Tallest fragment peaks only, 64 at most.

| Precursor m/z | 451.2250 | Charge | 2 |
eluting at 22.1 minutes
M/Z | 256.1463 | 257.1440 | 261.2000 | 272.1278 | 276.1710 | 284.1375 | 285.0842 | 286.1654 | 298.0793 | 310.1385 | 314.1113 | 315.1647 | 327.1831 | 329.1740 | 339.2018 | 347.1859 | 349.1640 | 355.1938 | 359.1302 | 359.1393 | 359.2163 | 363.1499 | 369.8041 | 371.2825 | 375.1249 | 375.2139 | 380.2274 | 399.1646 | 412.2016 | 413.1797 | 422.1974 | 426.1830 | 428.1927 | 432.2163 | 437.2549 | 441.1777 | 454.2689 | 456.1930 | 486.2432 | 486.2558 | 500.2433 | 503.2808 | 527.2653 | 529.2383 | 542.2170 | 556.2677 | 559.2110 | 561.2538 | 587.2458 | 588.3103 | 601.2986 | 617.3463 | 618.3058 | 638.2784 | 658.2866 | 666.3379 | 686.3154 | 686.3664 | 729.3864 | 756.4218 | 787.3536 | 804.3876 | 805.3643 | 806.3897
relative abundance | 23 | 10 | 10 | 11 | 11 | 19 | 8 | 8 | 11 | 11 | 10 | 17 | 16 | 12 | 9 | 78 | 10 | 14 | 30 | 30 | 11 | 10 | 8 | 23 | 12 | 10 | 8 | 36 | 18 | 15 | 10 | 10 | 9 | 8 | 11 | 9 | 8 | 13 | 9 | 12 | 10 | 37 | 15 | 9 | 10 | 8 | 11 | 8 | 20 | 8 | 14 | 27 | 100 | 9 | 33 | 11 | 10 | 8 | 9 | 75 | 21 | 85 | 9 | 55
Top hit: PWDGVEAK
How sure: 98%
Chemical formula: C41H60N10O13
Calculated mass: 900.4341 Da
Backbone bonds with an ion: 5 of 7
Protein: 30S ribosomal protein S1 (CCNA_03702, A0A0H3CCW5)
Protein positions: 276-283
Taxon: Caulobacter vibrioides
Termini: one end was not made by the enzyme
Stretches of unproven order: E6-K8
Peak identities: y3 347.1859 | y5 503.2808 | y6 618.3058 | y7 804.3876 | b2 284.1375 | b3 399.1646 | b4 456.1930 | y5-NH3 486.2558 | y7-NH3 787.3536 | a2 256.1463 | a4 428.1927

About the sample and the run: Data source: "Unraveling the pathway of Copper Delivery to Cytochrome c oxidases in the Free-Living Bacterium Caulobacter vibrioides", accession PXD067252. Biological source: Caulobacter vibrioides NA1000. Experimental condition: strain: NA1000; material: whole cells. Proteolysis: trypsin. Instrument for these spectra: timsTOF Pro.